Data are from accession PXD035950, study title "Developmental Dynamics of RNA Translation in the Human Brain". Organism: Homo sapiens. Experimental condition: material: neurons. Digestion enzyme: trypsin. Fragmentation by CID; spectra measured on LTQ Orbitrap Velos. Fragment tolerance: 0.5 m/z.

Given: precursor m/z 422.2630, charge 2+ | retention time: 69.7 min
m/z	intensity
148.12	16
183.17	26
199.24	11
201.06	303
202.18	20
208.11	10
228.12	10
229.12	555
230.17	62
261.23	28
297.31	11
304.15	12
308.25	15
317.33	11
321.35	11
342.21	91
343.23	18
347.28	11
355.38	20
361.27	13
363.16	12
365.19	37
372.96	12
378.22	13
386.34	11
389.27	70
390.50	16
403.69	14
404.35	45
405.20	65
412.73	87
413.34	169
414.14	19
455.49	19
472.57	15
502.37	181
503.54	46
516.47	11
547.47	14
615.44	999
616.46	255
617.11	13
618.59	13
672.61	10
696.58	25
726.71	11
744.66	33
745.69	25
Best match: VELLKLE [0.50]; else VELLKIE [0.50]
Mass alone cannot separate the I and L versions.
Measured neutral mass: 842.511 Da
Peak labels, taking the likeliest candidate: 261.23 (y2+) | 389.27 (y3+) | 502.37 (y4+) | 615.44 (y5+) | 229.12 (b2+) | 342.21 (b3+) | 696.58 (b6+) | 201.06 (a2+) | 413.34 (parent-H2O++) | 503.54 (y4+ 13C) | 616.46 (y5+ 13C)